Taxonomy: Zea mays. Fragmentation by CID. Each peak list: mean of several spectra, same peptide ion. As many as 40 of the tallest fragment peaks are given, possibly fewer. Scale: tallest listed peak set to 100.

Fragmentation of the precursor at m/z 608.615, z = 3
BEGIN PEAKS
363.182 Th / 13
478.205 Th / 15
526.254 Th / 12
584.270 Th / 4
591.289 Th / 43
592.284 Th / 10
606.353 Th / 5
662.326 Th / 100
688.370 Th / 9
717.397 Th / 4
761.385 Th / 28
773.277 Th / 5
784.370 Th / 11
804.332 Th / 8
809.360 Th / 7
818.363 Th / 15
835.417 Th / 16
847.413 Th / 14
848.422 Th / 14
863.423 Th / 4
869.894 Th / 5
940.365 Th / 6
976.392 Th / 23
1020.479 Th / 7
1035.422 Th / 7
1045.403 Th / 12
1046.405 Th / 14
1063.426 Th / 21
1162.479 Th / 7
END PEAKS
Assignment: STSLHYDDGSVAIDSEK
Chance of being right: 99%
Competing matches: none in contention
Modifications: none
Explained intensity: 81%
Matched peaks: [(363.182, "y3"), (478.205, "y4"), (591.289, "y5"), (662.326, "y6"), (761.385, "y7"), (848.422, "y8"), (1020.479, "y10"), (818.363, "y15++"), (526.254, "b5"), (804.332, "b7"), (976.392, "b9"), (1063.426, "b10"), (1162.479, "b11"), (809.360, "y15-H2O++"), (1045.403, "b10-H2O"), (1035.422, "a10"), (592.284, "y5 13C"), (1046.405, "b10-H2O 13C")]